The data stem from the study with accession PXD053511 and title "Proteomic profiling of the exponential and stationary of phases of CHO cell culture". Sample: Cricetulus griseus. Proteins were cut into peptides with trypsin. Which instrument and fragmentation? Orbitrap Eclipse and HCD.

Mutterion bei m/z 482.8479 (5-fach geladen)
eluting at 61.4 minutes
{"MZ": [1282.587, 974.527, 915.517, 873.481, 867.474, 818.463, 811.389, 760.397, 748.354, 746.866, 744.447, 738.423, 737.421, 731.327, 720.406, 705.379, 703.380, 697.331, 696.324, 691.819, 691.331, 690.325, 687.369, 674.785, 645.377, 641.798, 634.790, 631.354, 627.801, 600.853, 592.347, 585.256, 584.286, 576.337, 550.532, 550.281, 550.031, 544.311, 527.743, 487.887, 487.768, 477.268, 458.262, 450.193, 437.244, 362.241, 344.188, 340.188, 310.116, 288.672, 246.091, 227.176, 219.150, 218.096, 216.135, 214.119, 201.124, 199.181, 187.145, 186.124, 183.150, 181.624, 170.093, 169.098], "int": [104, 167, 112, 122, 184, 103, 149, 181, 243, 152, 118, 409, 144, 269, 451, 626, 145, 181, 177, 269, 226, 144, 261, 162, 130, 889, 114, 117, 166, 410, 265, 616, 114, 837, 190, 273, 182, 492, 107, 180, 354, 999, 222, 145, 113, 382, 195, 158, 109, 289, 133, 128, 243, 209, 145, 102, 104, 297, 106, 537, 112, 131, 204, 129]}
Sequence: NVDGHYISPFHDIPLEVDSKK
Probability: 90%
Other possibilities: none found
Modified residues: none | Elemental formula: C109H164N28O34 | Intensity explained: 34% | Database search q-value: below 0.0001 | Protein match: inorganic diphosphatase (LOC100756805, A0A8C2M1F1) | Protein's organism: Cricetulus griseus | Measured neutral mass: 2409.203 Da | Residues whose order the peaks leave open: N1-V2, D3-I13, S19-K21
Assigned peaks: y3++ 181.624, a2 186.124, b2 214.119, y5++ 288.672, int(DGH) 310.116, int(PLE) 340.188, y6-H2O++ 344.188, y3 362.241, y8++ 458.262, y4 477.268, y5 576.337, y6-H2O 687.369, y6 705.379, b13++ 748.354, y7 818.463, y8 915.517